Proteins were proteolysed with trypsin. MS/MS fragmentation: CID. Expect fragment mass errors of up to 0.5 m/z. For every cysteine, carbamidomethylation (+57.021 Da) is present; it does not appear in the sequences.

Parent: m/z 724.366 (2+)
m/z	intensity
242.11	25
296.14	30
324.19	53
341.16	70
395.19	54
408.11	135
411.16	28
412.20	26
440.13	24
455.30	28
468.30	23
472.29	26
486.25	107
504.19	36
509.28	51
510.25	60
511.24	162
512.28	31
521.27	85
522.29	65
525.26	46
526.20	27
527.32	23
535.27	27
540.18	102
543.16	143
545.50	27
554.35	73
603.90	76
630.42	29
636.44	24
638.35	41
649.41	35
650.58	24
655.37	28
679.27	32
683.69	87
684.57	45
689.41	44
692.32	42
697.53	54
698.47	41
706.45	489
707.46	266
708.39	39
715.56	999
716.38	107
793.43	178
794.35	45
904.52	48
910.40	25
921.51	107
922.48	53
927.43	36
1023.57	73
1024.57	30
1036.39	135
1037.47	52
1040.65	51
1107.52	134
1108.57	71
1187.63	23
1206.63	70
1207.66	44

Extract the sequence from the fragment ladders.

At charge 2+, a precursor m/z of 724.366 gives a neutral mass of 1446.717 Da.

The y series is read from the C-terminus and starts from water plus a proton (19.018):
y ion 408.11: +389.09 = a stretch that the mass alone does not identify
y ion 521.27: +113.16 = L/I
y ion 649.41: +128.14 = K/Q
y ion 706.45: +57.04 = G
y ion 793.43: +86.98 = S
y ion 921.51: +128.08 = K/Q
y ion 1036.39: +114.88 = D
y ion 1107.52: +71.13 = A
y ion 1206.63: +99.11 = V
From the final y ion to the full peptide (MH+): 241.09 = maybe K/Q + L/I; order not shown

b ladder from the N-terminus, baseline proton = 1.007:
b2 242.11: +241.10 = maybe K/Q + L/I; order not shown
b3 341.16: +99.05 = V
b ion 655.37: +314.21 = maybe K/Q + W; order not shown
b ion 927.43: +272.06 = a stretch that the mass alone does not identify
b ion 1040.65: +113.22 = L/I
b ion 1187.63: +146.98 = maybe F, or M(+15.99)
Last b ion to whole peptide (MH+, less water): 242.08 = maybe E + L/I, or K/Q + N; order not shown

The steps fix <241.10>VAD(K/Q)SG(K/Q)L<146.98><242.08>, where a mass stands for residues that they leave open. Mass does not tell L from I, so L stands for either.

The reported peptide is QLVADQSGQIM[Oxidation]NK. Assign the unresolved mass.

- QL: calculated 241.143, observed 241.10
- M[Oxidation]: calculated 147.035, observed 146.98
- NK: calculated 242.138, observed 242.08
Peptide mass: 1446.714 Da (calculated).

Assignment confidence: high
Fragment ions:
408.11	y3
521.27	y4
649.41	y5
706.45	y6
793.43	y7
921.51	y8
1036.39	y9
1107.52	y10
1206.63	y11
242.11	b2
341.16	b3
655.37	b6
927.43	b9
1040.65	b10
1187.63	b11
504.19	y4-17
689.41	y6-17
904.52	y8-17
324.19	b3-17
395.19	b4-17
509.28	b5-18
510.25	b5-17
638.35	b6-17
910.40	b9-17
1023.57	b10-17
715.56	parent-18^2
707.46	y6 M+1
794.35	y7 M+1
922.48	y8 M+1
1024.57	b10-17 M+1
1037.47	y9 M+1
1108.57	y10 M+1
1207.66	y11 M+1